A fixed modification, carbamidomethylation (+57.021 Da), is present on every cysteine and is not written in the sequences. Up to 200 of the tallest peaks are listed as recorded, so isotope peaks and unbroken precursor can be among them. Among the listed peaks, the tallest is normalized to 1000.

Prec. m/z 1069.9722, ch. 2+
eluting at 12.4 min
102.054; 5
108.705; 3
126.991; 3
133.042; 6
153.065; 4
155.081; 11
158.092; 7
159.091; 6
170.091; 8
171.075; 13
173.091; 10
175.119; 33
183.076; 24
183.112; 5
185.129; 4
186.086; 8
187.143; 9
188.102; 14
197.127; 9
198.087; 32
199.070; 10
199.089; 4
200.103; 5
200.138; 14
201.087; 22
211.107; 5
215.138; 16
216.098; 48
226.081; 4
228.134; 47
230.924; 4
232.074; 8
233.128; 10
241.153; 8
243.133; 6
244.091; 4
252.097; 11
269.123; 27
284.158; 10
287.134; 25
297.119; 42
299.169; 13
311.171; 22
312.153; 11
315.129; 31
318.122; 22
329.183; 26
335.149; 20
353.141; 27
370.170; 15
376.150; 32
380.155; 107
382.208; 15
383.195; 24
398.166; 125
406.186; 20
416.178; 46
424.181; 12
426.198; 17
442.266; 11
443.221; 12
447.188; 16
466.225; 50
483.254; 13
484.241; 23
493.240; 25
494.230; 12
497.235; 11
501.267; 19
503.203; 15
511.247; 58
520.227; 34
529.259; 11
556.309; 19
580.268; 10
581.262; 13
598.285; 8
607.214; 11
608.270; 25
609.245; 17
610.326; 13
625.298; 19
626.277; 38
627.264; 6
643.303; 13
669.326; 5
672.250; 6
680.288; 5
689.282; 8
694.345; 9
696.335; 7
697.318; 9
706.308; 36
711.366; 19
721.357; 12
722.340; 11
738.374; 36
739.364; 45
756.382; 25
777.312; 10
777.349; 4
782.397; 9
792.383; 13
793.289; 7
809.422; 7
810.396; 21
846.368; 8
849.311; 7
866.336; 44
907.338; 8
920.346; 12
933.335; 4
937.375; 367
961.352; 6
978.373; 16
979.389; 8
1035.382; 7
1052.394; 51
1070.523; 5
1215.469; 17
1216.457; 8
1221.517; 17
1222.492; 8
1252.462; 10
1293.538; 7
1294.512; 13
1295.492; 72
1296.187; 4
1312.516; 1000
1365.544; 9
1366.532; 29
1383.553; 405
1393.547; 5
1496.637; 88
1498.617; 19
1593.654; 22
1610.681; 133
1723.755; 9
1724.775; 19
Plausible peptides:
1) EANTLNLAPYDACWNACR (99%)
Elemental formula: C90H135N27O30S2
Error: -0.5 ppm
Matched intensity: 79%
Bond coverage: 16 of 17
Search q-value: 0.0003
Precursor neutral mass: 2137.930 Da
Annotated peaks: 1312.516 y10+, 1383.553 y11+, 937.375 y7+, 1610.681 y13+, 398.166 b4-H2O+, 1496.637 y12+, 1295.492 y10-NH3+, 511.247 b5-H2O+, 1052.394 y8+, 216.098 int NT, 228.134 int LN, 416.178 b4+, 739.364 b7-NH3+, 866.336 y6+, 297.119 b3-H2O+, 626.277 b6-NH3+, 706.308 y5+, 738.374 b7-H2O+, 520.227 y4+, 175.119 y1+, 198.087 int NT-H2O, 376.150 int PYD, 315.129 b3+, 1366.532 y11-NH3+, 329.183 int NTL, 756.382 b7+, 287.134 a3+, 183.076 b2-H2O+, 201.087 b2+, 318.122 y2-NH3+, 1593.654 y13-NH3+, 311.171 int NTL-H2O, 810.396 b8-NH3+, 406.186 y3+, 335.149 y2+, 501.267 a5+, 625.298 b6-H2O+, 1215.469 y9+, 447.188 int APYD, 215.138 int TL, 503.203 y4-NH3+, 188.102 int NT-CO, 200.138 int LN-CO, 643.303 b6+, 1294.512 y10-H2O+, 299.169 int NLA, 920.346 y7-NH3+, 443.221 int NTLN, 529.259 b5+, 607.214 int PYDAC, 442.266 int TLNL, 173.091 a2+, 1723.755 y14+, 1365.544 y11-H2O+, 187.143 int TL-CO, 197.127 int TL-H2O, 186.086 int AN, 689.282 y5-NH3+, 232.074 int AC, 849.311 y6-NH3+, 158.092 y1-NH3+, 1035.382 y8-NH3+, 159.091 imm. W, 133.042 imm. C(cam), 102.054 a1+, 199.089 int NT-H2O M+1, 185.129 int LA

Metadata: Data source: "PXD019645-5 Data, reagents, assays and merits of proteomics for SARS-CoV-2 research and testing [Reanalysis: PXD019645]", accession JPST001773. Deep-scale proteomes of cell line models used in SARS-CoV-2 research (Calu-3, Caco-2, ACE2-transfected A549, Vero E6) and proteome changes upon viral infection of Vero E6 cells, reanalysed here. The proteins underwent trypsin digestion. Data acquired on Orbitrap Fusion Lumos.